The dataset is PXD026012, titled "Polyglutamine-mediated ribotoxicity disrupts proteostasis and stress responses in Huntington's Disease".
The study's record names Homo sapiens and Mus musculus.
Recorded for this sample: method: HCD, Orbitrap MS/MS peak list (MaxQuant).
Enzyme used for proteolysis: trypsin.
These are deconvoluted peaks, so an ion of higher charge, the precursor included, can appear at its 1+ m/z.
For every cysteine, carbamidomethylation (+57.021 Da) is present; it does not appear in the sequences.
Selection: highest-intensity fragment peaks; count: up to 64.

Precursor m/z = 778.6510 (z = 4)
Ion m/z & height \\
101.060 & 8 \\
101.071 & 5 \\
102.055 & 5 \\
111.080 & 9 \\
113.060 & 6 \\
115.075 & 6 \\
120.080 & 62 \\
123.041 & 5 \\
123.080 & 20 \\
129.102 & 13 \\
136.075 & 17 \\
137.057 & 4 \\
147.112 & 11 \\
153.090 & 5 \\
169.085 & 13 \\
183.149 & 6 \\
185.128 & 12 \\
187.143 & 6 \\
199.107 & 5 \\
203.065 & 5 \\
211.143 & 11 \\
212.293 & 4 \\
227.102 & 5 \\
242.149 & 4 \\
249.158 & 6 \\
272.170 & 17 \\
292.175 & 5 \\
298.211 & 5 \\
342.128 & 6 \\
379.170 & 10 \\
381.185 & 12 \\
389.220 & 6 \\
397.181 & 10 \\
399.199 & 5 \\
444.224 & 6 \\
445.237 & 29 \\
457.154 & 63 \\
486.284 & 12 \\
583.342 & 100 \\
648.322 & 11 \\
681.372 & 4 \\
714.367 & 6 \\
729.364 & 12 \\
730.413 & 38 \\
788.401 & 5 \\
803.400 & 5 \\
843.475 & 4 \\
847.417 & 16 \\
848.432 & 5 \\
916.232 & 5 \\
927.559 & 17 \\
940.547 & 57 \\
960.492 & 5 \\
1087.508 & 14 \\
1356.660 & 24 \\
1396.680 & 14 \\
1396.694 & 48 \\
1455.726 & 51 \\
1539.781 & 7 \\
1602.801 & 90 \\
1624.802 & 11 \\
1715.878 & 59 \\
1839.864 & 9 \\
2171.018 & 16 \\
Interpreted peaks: 147.112 -> y(1) +K, 583.342 -> y(5), 292.175 -> y(5)(2+), 730.413 -> y(6) +F, 940.547 -> y(8) +PL, 1396.694 -> y(12), 389.220 -> b(3) +M[Oxidation]KL, 1356.660 -> b(11), 1455.726 -> b(12) +V, 1602.801 -> b(13) +F, 1715.878 -> b(14) +I, 129.102 -> y(1)-H2O, 183.149 -> int(IP-CO), 199.107 -> int(PE-CO), 211.143 -> int(IP), 227.102 -> int(PE), 342.128 -> int(EDP), 457.154 -> int(PEDD), 102.055 -> imm E, 120.080 -> imm F
Likeliest peptide: M[Oxidation]KLFGFKEDPFVFIPEDDPLFPPIEK
Est. probability: 90%
Modified residues: oxidation on M1
Chemical formula: C151H219N29O40S
Precursor error: +1.1 ppm
Explained intensity: 62%
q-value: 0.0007
Neutral mass: 3110.575 Da
Stretches of unproven order: M1-L3, F4-F11, P15-D18, P19-L20, P22-E25